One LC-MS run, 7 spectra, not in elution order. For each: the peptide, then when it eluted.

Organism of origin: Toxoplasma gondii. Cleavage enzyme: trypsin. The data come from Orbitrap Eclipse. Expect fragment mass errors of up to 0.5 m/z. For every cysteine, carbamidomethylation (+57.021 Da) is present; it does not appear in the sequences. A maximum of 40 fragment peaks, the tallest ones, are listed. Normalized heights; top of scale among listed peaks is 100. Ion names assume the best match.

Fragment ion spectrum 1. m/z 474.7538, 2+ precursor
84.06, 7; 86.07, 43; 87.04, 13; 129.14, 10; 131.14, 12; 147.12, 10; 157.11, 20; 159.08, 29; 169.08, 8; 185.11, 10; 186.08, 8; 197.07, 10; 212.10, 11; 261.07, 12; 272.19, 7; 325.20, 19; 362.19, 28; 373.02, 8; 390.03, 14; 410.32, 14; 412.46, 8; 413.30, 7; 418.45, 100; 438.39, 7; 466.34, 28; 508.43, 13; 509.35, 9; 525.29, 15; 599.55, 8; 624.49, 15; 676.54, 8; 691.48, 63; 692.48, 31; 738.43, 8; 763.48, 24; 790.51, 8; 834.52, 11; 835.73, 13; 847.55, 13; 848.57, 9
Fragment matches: {"147.12": "y1 +K", "261.07": "y3 +GG", "362.19": "y4 +T", "691.48": "y7 +SEL", "790.51": "y8 +V", "847.55": "y9 +G", "159.08": "b2 +TG", "129.14": "y1-H2O", "131.14": "a2", "86.07": "imm L/I", "692.48": "y7 iso1", "848.57": "y9 iso1"}
Suggested sequence: TGVSELTGGK 99%
Retention time: 20.7 min

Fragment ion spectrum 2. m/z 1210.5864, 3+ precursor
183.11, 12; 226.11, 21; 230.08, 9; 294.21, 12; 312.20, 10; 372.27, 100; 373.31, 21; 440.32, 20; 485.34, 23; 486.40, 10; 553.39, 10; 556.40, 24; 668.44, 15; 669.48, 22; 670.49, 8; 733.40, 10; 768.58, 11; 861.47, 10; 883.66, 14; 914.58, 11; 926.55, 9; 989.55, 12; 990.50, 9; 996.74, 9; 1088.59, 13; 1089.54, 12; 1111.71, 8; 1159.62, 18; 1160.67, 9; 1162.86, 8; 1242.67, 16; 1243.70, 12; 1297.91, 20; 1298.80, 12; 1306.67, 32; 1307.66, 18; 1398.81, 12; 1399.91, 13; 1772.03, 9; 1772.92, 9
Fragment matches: {"372.27": "y3 +PQK", "485.34": "y4 +L", "556.40": "y5 +A", "669.48": "y6 +I", "768.58": "y7 +V", "883.66": "y8 +D", "996.74": "y9 +I", "1111.71": "y10 +D", "1297.91": "y12 +GE", "1398.81": "y13 +T", "1772.03": "y16 +DEE", "1162.86": "y21++", "733.40": "b7", "861.47": "b8 +Q", "989.55": "b9 +Q", "1088.59": "b10 +V", "1159.62": "b11 +A", "1306.67": "b12 +M[Oxidation]", "373.31": "y3 iso1", "486.40": "y4 iso1", "670.49": "y6 iso1", "990.50": "b9 iso1", "1160.67": "b11 iso1", "1298.80": "y12 iso1", "1307.66": "b12 iso1", "1772.92": "y16 iso1"}
Suggested sequence: TDGEKSDQQVAM[Oxidation]PLTQIDEETGEDIDVIALPQK 99%
Retention time: 85.6 min

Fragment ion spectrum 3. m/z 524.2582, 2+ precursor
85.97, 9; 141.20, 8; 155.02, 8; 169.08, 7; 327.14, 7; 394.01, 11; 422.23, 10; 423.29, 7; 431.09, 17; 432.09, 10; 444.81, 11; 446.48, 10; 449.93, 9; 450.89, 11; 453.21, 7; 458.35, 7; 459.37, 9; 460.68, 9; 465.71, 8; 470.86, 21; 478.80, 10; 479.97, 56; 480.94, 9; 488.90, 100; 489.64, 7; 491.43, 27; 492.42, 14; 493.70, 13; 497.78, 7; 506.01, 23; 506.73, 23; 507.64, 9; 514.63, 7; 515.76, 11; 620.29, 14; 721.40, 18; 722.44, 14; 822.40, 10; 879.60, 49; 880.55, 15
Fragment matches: {"491.43": "y5", "620.29": "y6 +E", "721.40": "y7 +T", "822.40": "y8 +T", "879.60": "y9 +G", "488.90": "y10++ +P", "169.08": "b2 +AP", "327.14": "b4 +GT", "479.97": "y10-H2O++", "141.20": "a2", "880.55": "y9 iso1"}
Suggested sequence: APGTTEGASTR 99%
Retention time: 6.7 min

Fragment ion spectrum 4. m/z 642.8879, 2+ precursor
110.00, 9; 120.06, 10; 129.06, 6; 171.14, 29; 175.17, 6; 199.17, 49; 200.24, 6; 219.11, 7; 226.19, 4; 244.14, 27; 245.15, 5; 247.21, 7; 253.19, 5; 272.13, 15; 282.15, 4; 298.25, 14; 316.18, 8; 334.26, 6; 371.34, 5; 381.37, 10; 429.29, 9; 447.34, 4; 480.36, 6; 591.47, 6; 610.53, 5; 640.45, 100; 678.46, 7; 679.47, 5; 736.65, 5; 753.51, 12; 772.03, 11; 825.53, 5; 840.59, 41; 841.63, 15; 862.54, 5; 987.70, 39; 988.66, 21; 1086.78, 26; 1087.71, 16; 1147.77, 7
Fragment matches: {"175.17": "y1 +R", "272.13": "y2 +P", "371.34": "y3 +V", "640.45": "y6 +PAT", "753.51": "y7 +L", "840.59": "y8 +S", "987.70": "y9 +F", "1086.78": "y10 +V", "199.17": "b2 +VV", "298.25": "b3 +V", "171.14": "a2", "120.06": "imm F", "841.63": "y8 iso1", "988.66": "y9 iso1", "1087.71": "y10 iso1"}
Suggested sequence: VVVFSLPATVPR 99%
Retention time: 77.0 min

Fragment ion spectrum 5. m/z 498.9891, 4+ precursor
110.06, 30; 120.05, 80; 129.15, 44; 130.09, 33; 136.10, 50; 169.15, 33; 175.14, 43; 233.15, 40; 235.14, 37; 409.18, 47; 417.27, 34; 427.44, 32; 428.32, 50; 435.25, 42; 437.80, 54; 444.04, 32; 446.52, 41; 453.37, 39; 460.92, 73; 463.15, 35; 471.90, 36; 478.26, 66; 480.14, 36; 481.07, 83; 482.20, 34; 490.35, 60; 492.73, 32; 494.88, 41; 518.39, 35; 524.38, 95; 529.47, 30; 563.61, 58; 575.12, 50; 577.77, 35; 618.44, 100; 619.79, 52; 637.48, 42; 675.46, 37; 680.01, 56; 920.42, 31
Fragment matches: {"175.14": "y1 +R", "409.18": "y3 +FS", "524.38": "y4 +D", "637.48": "y5 +L", "435.25": "b3 +YRD", "920.42": "b7", "460.92": "b7++", "577.77": "b9++ +PH", "494.88": "parent-H2O++++", "110.06": "imm H", "120.05": "imm F", "136.10": "imm Y"}
Suggested sequence: YRDQYGHPHTTLDFSR 99%
Retention time: 78.8 min

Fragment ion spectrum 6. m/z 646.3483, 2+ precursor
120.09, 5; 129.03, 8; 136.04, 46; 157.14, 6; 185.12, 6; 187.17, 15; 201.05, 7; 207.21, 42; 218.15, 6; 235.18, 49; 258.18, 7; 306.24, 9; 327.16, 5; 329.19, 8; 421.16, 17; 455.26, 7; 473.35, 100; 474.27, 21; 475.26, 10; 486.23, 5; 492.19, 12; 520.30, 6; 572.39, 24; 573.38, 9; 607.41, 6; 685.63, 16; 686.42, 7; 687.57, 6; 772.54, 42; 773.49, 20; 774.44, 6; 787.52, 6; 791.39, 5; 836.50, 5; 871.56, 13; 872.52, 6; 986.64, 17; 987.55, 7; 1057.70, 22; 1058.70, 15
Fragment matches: {"473.35": "y5", "572.39": "y6 +V", "685.63": "y7 +L", "772.54": "y8 +S", "871.56": "y9 +V", "986.64": "y10 +D", "1057.70": "y11 +A", "235.18": "b2 +YA", "306.24": "b3 +A", "421.16": "b4 +D", "520.30": "b5 +V", "607.41": "b6 +S", "455.26": "y5-H2O", "207.21": "a2", "492.19": "a5", "474.27": "y5 iso1", "573.38": "y6 iso1", "773.49": "y8 iso1", "872.52": "y9 iso1", "987.55": "y10 iso1", "1058.70": "y11 iso1"}
Suggested sequence: YAADVSLVPGTAK 99%
Retention time: 49.2 min

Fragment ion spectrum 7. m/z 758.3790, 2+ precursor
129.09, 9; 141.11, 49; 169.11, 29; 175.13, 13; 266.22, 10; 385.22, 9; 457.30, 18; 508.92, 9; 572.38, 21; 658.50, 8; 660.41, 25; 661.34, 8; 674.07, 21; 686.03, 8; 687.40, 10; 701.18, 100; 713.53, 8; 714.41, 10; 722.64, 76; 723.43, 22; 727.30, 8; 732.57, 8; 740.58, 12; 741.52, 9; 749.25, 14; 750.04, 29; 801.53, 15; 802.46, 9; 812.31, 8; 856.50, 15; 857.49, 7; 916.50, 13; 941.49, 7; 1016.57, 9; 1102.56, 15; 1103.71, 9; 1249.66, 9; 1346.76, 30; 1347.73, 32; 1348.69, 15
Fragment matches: {"175.13": "y1 +R", "660.41": "y6", "1016.57": "y9 +IQD", "508.92": "y9++", "701.18": "y12++ +IRD", "385.22": "b3 +DIR", "856.50": "b7", "713.53": "a6", "749.25": "parent-H2O++", "661.34": "y6 iso1", "857.49": "b7 iso1"}
Suggested sequence: DIRDIQDSAQQAR 99%
Retention time: 29.3 min